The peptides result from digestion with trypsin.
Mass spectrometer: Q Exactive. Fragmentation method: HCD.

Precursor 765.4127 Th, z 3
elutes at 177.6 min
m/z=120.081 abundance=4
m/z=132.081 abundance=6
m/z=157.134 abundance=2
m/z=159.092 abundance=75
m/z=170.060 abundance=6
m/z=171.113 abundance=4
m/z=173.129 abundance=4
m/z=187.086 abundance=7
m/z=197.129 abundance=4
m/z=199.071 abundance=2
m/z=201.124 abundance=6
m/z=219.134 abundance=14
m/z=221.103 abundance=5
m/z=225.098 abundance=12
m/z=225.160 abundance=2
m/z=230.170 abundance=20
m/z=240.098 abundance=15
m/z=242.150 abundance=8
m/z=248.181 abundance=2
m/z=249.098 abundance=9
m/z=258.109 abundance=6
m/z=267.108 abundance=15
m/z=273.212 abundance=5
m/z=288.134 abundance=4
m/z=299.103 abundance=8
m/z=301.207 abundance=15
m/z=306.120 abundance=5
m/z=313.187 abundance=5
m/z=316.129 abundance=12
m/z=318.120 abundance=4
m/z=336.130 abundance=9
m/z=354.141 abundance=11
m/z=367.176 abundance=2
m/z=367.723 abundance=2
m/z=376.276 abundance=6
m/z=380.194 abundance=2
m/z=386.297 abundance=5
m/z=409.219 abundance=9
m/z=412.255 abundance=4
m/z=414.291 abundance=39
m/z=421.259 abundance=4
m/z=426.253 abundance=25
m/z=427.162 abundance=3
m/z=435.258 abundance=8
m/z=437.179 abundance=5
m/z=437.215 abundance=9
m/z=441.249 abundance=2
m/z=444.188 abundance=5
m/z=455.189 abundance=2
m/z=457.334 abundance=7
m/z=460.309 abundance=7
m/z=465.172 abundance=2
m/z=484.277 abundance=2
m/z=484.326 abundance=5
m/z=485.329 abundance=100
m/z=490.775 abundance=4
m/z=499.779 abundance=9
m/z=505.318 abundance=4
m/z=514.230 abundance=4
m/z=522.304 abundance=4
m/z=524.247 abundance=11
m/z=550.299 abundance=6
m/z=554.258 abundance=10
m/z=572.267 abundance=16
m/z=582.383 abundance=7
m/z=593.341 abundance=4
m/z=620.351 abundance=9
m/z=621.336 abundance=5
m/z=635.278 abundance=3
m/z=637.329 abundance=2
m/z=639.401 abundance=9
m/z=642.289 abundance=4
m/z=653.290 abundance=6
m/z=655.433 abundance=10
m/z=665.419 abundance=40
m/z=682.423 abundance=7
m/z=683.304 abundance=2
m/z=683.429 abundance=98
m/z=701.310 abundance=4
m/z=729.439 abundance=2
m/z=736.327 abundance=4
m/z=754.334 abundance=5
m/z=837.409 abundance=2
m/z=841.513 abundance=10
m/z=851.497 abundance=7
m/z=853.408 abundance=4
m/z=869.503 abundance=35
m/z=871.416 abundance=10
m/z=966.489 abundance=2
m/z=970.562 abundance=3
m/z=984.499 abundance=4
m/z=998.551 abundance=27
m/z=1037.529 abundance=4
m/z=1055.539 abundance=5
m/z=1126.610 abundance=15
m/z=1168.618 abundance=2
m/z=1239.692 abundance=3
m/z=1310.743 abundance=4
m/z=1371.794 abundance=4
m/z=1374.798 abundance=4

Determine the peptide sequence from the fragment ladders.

Given a precursor m/z of 765.4127 and a charge of 3+, the neutral mass equals 2293.216 Da.

Reading the y ions from the C-terminus, with water plus a proton (19.018) as the start:
y2 219.134: +200.116 = perhaps L/I + S, or T + V (order unknown)
y(n) 572.267: +353.133 = a gap that this step does not resolve
y(n) 701.310: +129.043 = E
y(n) 871.416: +170.106 = perhaps A + V, or G + L/I (order unknown)
y(n) 984.499: +113.083 = L/I
y(n) 1055.539: +71.040 = A
y(n) 1168.618: +113.079 = L/I
From the last y ion up to MH+: 1125.61 = a gap that this step does not resolve

b series | from N-terminus | start H+ (1.007):
b1 301.207: +300.200 = A with the terminal +229.16
b2 414.291: +113.084 = L/I
b3 485.329: +71.038 = A
b4 582.383: +97.054 = P
b5 683.429: +101.046 = T
b6 869.503: +186.074 = W
b7 998.551: +129.048 = E
b8 1126.610: +128.059 = Q
b9 1239.692: +113.082 = L/I

From these steps alone: [TMT6plex]-ALAPTWEQLAL<170.106>E<353.133><200.116>. Read L as L or I.

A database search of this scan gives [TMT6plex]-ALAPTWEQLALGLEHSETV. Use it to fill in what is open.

170.106 Da is GL, whose residues add up to 170.106.
353.133 Da is HSE, whose residues add up to 353.134.
200.116 Da is TV, whose residues add up to 200.116.
Whole peptide: calculated 2293.216 Da, measured 2293.216.

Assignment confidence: secure, 99%
Ion assignments: imm(W) at 159.092; int. LG at 171.113; y2-H2O at 201.124; y2 at 219.134; int. HS at 225.098; tag ion at 230.170; int. EQ-H2O at 240.098; int. QL at 242.150; int. EH-H2O at 249.098; int. EQ at 258.109; int. EH at 267.108; a1 at 273.212; int. TW at 288.134; b1 at 301.207; int. QLA at 313.187; int. WE at 316.129; int. EHS-H2O at 336.130; int. EHS at 354.141; int. LEH at 380.194; a2 at 386.297; b2 at 414.291; int. GLEH at 437.215; int. WEQ at 444.188; int. HSET at 455.189; a3 at 457.334; b3 at 485.329; int. PTWE at 514.230; y5-H2O at 554.258; y5 at 572.267; b4 at 582.383; int. PTWEQ at 642.289; a5 at 655.433; b5-H2O at 665.419; y6-H2O at 683.304; b5 at 683.429; y6 at 701.310; a6 at 841.513; b6-H2O at 851.497; y8-H2O at 853.408; b6 at 869.503; y8 at 871.416; y9-H2O at 966.489; a7 at 970.562; y9 at 984.499; b7 at 998.551; y10-H2O at 1037.529; y10 at 1055.539; b8 at 1126.610; y11 at 1168.618; b9 at 1239.692